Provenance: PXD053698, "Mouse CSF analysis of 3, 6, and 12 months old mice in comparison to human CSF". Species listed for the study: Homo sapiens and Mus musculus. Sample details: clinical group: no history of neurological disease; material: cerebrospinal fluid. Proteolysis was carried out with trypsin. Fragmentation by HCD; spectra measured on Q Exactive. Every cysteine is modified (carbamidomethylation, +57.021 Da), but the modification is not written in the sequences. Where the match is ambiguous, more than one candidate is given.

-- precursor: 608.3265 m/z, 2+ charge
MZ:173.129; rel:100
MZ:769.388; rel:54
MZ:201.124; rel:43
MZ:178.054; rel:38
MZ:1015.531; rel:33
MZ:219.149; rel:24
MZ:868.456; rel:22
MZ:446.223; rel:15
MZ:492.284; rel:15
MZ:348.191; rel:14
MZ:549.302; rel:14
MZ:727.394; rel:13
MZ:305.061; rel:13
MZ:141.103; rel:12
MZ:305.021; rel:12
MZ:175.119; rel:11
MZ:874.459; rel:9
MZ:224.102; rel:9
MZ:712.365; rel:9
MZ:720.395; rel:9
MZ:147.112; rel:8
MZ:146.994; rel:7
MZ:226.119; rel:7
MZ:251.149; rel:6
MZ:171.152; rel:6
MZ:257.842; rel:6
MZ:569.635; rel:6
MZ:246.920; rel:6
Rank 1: TVFVGYGPTFK [secure, 99%]
Modifications: none
Molecular formula: C60H86N12O15
Precursor error: +4.0 ppm
Explained intensity: 60%
Bonds covered: 7 of 10
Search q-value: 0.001
Source protein: Autotaxin (Enpp2, Q9R1E6)
Location: 485-495
Taxon: Mus musculus
Neutral mass: 1214.638 Da
Order not fixed by the main ion series: T1-V2, P8-F10
Peak assignments: 147.112 = y1, 492.284 = y4, 549.302 = y5, 712.365 = y6, 769.388 = y7, 868.456 = y8, 1015.531 = y9, 201.124 = b2, 348.191 = b3, 173.129 = a2